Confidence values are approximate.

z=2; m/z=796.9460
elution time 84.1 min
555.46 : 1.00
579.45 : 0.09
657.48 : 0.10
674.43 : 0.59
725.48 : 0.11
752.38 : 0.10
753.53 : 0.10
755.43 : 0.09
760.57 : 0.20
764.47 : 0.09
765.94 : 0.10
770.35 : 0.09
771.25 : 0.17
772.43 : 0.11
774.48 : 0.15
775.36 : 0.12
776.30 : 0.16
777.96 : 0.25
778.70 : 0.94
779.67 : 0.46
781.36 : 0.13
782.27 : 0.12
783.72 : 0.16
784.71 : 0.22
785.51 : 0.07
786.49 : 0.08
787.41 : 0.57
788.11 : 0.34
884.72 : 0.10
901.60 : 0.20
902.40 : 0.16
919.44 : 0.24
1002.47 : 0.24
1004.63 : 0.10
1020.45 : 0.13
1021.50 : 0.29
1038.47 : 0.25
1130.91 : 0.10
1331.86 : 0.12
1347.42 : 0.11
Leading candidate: NFSNQTNILPIVAR[Label:13C(6)] (fairly high)
Modified residues: a heavy SILAC label on R14; Calculated mass: 1591.8778 Da; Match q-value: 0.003; Protein: Exoribonuclease II, mitochondrial (DSS1, P39112); Protein positions: 241-254; Order not shown by the fragments: N1-F2, S3-N4, L9-R14
Annotated peaks:
555.46 : 1.00 ?
579.45 : 0.09 ?
657.48 : 0.10 y6-NH3 or y12-H2O 2+
674.43 : 0.59 y6
725.48 : 0.11 ?
752.38 : 0.10 ?
753.53 : 0.10 ?
755.43 : 0.09 ?
760.57 : 0.20 ?
764.47 : 0.09 ?
765.94 : 0.10 ?
770.35 : 0.09 ?
771.25 : 0.17 ?
772.43 : 0.11 ?
774.48 : 0.15 ?
775.36 : 0.12 ?
776.30 : 0.16 ?
777.96 : 0.25 ?
778.70 : 0.94 ?
779.67 : 0.46 ?
781.36 : 0.13 ?
782.27 : 0.12 ?
783.72 : 0.16 ?
784.71 : 0.22 ?
785.51 : 0.07 ?
786.49 : 0.08 ?
787.41 : 0.57 y7
788.11 : 0.34 precursor-H2O 2+
884.72 : 0.10 ?
901.60 : 0.20 y8
902.40 : 0.16 ?
919.44 : 0.24 b8
1002.47 : 0.24 y9
1004.63 : 0.10 ?
1020.45 : 0.13 ?
1021.50 : 0.29 ?
1038.47 : 0.25 ?
1130.91 : 0.10 y10
1331.86 : 0.12 y12
1347.42 : 0.11 ?

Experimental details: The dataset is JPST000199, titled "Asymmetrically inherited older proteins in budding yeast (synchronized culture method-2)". The sample originates from Saccharomyces cerevisiae. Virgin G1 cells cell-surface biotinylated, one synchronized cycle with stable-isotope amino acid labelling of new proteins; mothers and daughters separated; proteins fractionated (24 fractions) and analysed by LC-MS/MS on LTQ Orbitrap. Recorded for this sample: run type: fraction series; material: mother cells; time: one synchronized cell cycle from virgin G1 cells; fraction: 20. Digested with trypsin. MS/MS acquired on LTQ Orbitrap. Expect fragment mass errors of up to 0.5 m/z.